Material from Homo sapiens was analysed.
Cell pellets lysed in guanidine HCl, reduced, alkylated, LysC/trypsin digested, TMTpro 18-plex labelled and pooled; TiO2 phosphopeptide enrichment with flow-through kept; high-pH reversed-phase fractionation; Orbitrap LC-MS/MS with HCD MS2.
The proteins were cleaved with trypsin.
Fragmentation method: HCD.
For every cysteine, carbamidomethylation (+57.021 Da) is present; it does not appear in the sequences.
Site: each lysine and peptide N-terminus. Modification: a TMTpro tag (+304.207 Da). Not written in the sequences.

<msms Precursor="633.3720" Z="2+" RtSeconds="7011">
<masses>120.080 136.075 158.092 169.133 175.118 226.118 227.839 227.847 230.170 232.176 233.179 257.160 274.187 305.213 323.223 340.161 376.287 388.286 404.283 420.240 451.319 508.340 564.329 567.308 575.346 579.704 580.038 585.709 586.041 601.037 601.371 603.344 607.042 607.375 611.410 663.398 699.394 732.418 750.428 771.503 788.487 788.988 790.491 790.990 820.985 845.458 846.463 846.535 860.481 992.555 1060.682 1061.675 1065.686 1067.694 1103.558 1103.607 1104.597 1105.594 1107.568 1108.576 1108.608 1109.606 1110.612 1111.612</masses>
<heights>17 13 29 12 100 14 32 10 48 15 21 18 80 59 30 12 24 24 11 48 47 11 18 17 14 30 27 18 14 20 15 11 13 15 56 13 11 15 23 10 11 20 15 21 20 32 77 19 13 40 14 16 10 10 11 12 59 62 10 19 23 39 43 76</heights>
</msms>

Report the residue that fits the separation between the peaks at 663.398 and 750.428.
The residue mass of serine (S) is 87.032, which matches the gap of 87.030.

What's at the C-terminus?
Arginine, written R.

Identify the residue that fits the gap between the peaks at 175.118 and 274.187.
They sit 99.069 apart, and that matches valine (V) (residue mass 99.068).

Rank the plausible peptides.
* TGTVSLEVR (prob. 99%)

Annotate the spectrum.
175.118: y1
274.187: y2
305.213: intact tag
992.555: b7
158.092: y1-NH3
750.428: b5
564.329: b3
257.160: y2-NH3
732.418: b5-H2O
860.481: y8
663.398: b4
603.344: y5

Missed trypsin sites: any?
There are none.

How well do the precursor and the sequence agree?
The mass error is -1.3 ppm, as the calculated m/z is 633.3729.